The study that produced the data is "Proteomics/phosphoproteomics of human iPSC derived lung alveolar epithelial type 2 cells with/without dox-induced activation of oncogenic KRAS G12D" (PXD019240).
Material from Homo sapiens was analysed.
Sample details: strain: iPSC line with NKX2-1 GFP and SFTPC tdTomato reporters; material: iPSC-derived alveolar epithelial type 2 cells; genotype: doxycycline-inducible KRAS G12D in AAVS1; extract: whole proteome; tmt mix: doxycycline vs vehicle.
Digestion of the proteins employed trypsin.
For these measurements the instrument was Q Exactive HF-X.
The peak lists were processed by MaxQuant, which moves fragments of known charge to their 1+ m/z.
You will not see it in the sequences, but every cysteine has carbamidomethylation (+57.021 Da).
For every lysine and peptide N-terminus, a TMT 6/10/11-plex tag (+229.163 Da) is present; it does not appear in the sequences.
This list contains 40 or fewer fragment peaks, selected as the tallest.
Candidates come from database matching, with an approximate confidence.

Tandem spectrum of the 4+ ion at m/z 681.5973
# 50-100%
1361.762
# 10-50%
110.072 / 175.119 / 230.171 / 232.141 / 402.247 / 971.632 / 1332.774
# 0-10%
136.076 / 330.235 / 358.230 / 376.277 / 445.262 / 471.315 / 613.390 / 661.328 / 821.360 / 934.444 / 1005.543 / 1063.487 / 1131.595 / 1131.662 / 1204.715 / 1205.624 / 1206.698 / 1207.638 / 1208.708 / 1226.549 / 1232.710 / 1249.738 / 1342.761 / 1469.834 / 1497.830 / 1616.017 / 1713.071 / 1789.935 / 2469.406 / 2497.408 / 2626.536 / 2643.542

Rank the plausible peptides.
IGKVDCTQHYELCSGN(deam)QVR - 98%

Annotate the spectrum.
[(110.07, "imm H"), (136.08, "imm Y"), (175.12, "y1"), (230.17, "whole tag"), (402.25, "y3"), (661.33, "y6"), (821.36, "y7"), (934.44, "y8"), (971.63, "b5"), (1063.49, "y9"), (1131.66, "b6"), (1204.72, "a7"), (1226.55, "y10"), (1232.71, "b7"), (1342.76, "b8-H2O"), (1469.83, "a9"), (1497.83, "b9"), (1789.94, "b11")]